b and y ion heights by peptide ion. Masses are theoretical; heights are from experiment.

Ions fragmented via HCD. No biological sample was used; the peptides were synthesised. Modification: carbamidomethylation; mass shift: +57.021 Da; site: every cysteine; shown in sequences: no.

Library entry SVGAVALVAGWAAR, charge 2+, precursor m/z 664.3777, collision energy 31
175.119 160 y1
187.108 180 b2
244.129 370 b3
246.156 40 y2
315.166 400 b4
317.193 90 y3
414.235 110 b5
422.245 20 y8²⁺
485.272 90 b6
503.272 90 y4
560.294 460 y5
598.356 80 b7
631.331 649 y6
730.399 669 y7
843.484 579 y8
914.521 999 y9
1013.589 370 y10
1084.626 50 y11
1141.648 320 y12

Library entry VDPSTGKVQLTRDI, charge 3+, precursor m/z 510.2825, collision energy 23
215.103 381 b2
565.830 95 y10²⁺
609.346 143 y11²⁺
657.872 999 y12²⁺
715.386 95 y13²⁺

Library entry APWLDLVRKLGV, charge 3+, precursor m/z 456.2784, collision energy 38
118.086 80 y1
169.097 160 b2
175.108 140 y2
288.192 30 y3
336.232 30 y6²⁺
355.176 40 b3
392.774 320 y7²⁺
416.287 60 y4
450.287 240 y8²⁺
506.829 539 y9²⁺
572.388 210 y5
599.869 380 y10²⁺
648.395 20 y11²⁺
671.456 270 y6
784.540 400 y7
899.567 999 y8
1012.651 480 y9
1198.731 60 y10

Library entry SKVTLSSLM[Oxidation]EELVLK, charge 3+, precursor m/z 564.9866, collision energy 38
147.113 999 y1
216.134 609 b2
260.197 989 y2
315.203 230 b3
359.265 370 y3
416.250 330 b4
439.239 90 y7²⁺
472.349 390 y4
529.334 290 b5
601.392 340 y5
616.366 80 b6
703.398 380 b7
730.435 659 y6
816.483 190 b8
877.470 689 y7